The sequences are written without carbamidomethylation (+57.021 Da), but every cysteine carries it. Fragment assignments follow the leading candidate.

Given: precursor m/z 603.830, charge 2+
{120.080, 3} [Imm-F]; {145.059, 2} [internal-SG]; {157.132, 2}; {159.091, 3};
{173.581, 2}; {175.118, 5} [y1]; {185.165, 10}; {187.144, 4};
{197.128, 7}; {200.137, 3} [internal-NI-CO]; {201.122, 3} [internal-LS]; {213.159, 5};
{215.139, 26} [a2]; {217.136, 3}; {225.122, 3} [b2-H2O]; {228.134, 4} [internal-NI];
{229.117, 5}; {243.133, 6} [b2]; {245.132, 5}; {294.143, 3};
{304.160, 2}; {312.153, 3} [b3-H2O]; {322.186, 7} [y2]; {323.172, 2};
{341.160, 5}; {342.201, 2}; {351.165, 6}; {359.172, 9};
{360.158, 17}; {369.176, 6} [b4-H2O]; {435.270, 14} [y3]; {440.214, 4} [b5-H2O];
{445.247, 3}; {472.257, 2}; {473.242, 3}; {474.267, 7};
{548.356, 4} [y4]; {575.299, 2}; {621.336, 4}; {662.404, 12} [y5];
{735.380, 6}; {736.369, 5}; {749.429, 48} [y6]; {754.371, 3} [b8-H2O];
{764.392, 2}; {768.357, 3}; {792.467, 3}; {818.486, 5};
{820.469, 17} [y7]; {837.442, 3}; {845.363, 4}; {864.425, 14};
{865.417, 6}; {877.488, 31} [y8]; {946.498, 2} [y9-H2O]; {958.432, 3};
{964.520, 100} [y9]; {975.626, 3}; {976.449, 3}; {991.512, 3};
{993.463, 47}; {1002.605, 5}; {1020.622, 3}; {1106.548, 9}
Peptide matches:
- ELSGASNILFR: 99%
Formula: C53H87N15O17 | Intensity explained: 56% | Bonds covered: 9 of 10 | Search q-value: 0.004 | Source protein: 2,3,4,5-tetrahydropyridine-2,6-dicarboxylate N-succinyltransferase (dapD, A0A857A9A4) | Protein's organism: Schaalia odontolytica | Precursor neutral mass: 1205.645 Da | Residues whose order the peaks leave open: E1-L2

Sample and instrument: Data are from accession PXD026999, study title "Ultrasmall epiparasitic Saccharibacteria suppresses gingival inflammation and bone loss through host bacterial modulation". The sample under study is from Schaalia odontolytica. The study asks how association with the ultrasmall epibiont Saccharibacteria (TM7) changes its host bacterium Schaalia odontolytica XH001 and its ability to induce periodontal inflammation. Cell wall proteomes of XH001 cultures with and without the TM7 epibiont (5 biological replicates each) were compared by nanoLC-MS/MS. Cells grown 24 h in BHI; SDS boiling, freeze-thaw and washes to purify cell walls; mutanolysin release of cell wall proteins; FASP trypsin digestion; C18 cleanup; nanoLC-MS/MS on Orbitrap Fusion. Recorded for this sample: material: cell wall; medium: brain heart infusion (BHI) broth; time: 24 h growth; extract: mutanolysin-released cell wall proteins. Proteolytic enzyme: trypsin. Measured on Orbitrap Fusion.